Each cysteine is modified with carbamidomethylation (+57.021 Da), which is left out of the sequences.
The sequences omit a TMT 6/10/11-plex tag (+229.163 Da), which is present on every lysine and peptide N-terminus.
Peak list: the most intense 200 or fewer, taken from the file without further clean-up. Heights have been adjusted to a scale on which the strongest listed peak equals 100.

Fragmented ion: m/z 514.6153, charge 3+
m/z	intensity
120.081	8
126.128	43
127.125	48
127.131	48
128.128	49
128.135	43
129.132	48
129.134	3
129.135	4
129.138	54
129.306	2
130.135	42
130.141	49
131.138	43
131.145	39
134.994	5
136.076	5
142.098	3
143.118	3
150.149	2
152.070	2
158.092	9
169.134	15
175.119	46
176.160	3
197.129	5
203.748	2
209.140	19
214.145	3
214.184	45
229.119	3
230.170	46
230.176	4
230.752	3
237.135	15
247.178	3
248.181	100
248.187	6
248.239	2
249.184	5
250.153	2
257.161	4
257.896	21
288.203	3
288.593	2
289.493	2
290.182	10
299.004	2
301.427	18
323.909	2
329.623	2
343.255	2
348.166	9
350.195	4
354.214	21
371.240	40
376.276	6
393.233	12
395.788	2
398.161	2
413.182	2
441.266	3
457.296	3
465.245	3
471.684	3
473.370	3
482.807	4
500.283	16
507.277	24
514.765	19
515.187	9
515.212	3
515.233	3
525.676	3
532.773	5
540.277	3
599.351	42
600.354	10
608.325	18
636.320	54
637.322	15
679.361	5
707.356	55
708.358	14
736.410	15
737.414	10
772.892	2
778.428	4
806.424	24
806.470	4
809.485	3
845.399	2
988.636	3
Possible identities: {"YNEAVHVEPVR": "secure"}
Matched intensity: 74%; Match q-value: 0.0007; From protein: Protein Wnt-7a (Wnt7a, P24383); Neutral mass: 1540.824 Da; Residues the ladder does not order: P9-V10
Fragment ions:
mz,ion
175.119,y1
371.240,y3
500.283,y4
599.351,y5
736.410,y6
393.233,b1
507.277,b2
636.320,b3
707.356,b4
806.424,b5
158.092,y1-NH3
257.161,y2-NH3
354.214,y3-NH3
608.325,a3
679.361,a4
778.428,a5
169.134,int(PV-CO)
197.129,int(PV)
209.140,int(VH-CO)
229.119,int(VE)
237.135,int(VH)
465.245,int(VHVE)
136.076,imm. Y
230.170,tag ion
126.128,reporter
127.125,reporter
127.131,reporter
128.128,reporter
128.135,reporter
129.132,reporter
129.134,reporter
129.135,reporter
129.138,reporter
130.135,reporter
130.141,reporter
131.138,reporter
131.145,reporter
600.354,y5 13C
637.322,b3 13C
708.358,b4 13C
737.414,y6 13C

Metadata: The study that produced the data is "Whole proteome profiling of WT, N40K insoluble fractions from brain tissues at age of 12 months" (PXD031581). Taxon: Mus musculus. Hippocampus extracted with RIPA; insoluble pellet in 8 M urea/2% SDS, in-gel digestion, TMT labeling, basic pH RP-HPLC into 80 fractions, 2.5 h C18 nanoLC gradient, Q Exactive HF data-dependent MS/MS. Sample details: run type: fraction series; material: hippocampus; time: 12 months of age; extract: RIPA-insoluble fraction (8 M urea, 2% SDS); tmt mix: wild type and N40K transgenic; fraction: 28. Enzyme: trypsin. Tandem mass spectra were obtained on Q Exactive HF by means of HCD fragmentation.